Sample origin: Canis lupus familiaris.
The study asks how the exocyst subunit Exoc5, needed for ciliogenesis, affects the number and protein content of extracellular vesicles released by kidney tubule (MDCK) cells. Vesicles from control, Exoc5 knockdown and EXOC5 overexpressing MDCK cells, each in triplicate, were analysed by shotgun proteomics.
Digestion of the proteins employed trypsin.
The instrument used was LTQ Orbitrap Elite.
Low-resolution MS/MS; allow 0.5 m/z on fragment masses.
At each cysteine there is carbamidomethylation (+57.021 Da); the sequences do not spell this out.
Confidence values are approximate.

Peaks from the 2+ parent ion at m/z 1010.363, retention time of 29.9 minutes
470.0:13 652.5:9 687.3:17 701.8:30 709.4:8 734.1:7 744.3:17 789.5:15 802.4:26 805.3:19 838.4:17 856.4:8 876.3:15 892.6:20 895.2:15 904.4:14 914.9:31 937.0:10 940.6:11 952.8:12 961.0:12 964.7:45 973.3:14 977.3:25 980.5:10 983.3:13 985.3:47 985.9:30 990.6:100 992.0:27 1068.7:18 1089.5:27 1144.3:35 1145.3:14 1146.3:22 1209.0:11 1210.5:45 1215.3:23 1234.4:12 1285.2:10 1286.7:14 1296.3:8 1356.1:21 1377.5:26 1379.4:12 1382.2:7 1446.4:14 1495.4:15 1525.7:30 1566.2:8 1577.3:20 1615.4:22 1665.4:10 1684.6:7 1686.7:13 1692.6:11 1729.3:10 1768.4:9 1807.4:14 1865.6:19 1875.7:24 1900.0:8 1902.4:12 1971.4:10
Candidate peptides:
1. DPNCSCAAGGSCTCAGSCK (prob. 90%)
Modifications: only the fixed ones | Explained intensity: 24% | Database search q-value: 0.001 | Protein: Metallothionein-2 (MT2A, Q9XST5) | Location: 2-20 | Protein's organism: Canis lupus | Precursor neutral mass: 2018.711 Da | Stretches of unproven order: N3-S5, S11-K19
Labelled peaks: 470.0 is b4-NH3 | 734.1 is b6 | 805.3 is b7 | 876.3 is b8 | 904.4 is y17^2 | 952.8 is y18^2 | 973.3 is b10-NH3 | 990.6 is b10 | 1144.3 is y11 | 1145.3 is y11 isotope | 1215.3 is y12 | 1446.4 is y14 | 1807.4 is y17